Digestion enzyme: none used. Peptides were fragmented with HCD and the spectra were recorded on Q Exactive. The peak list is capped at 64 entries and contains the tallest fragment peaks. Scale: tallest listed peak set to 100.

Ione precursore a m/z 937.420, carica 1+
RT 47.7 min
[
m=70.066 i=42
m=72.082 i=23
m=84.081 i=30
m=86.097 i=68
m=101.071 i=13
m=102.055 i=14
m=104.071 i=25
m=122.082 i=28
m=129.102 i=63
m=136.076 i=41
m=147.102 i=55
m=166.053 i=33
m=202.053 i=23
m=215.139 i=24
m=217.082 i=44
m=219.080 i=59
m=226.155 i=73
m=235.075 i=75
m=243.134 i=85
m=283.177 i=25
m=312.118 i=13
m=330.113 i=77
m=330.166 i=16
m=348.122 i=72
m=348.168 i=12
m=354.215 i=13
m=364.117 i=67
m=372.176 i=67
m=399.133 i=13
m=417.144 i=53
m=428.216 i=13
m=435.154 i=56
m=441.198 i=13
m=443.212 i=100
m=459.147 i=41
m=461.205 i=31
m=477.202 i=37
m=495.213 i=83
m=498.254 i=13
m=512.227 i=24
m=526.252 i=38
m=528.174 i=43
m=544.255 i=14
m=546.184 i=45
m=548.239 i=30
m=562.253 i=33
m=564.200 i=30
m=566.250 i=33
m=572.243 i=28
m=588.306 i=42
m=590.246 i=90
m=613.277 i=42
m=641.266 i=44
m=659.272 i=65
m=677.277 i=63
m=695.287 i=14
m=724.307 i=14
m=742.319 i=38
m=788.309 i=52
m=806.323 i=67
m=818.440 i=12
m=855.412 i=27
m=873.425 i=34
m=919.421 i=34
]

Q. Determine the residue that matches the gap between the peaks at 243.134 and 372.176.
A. They sit 129.042 apart, and that matches glutamate (E) (residue mass 129.043).

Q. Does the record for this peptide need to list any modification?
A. Yes, oxidation on M5.

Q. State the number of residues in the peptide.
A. Residue count: 8.

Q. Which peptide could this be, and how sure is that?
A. LEEAM[Oxidation]SEL
Probability correct: 0.99

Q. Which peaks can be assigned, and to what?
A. 495.213: y4; 566.250: y5; 695.287: y6; 243.134: b2; 372.176: b3; 443.212: b4; 590.246: b5; 677.277: b6; 806.323: b7; 330.166: y3-H2O; 477.202: y4-H2O; 548.239: y5-H2O; 526.252: b5-CH4SO; 572.243: b5-H2O; 659.272: b6-H2O; 788.309: b7-H2O; 215.139: a2; 562.253: a5; 873.425: parent-CH4SO; 919.421: parent-H2O; 330.113: internal EAM[Oxidation]-H2O; 348.122: internal EAM[Oxidation]; 364.117: internal M[Oxidation]SE; 435.154: internal EAM[Oxidation]S; 86.097: imm(L/I); 102.055: imm(E)

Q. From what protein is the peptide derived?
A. Tetratricopeptide repeat protein 7A (TTC7A, Q9ULT0), residues 685 to 692.

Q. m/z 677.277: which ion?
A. That peak, m/z 677.277, is b6: the first 6 residues (LEEAMS), charge 1+.

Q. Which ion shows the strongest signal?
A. Peak at m/z 443.212, assigned b4: the first 4 residues (LEEA), charge 1+.

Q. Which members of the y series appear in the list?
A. y4, y5 and y6.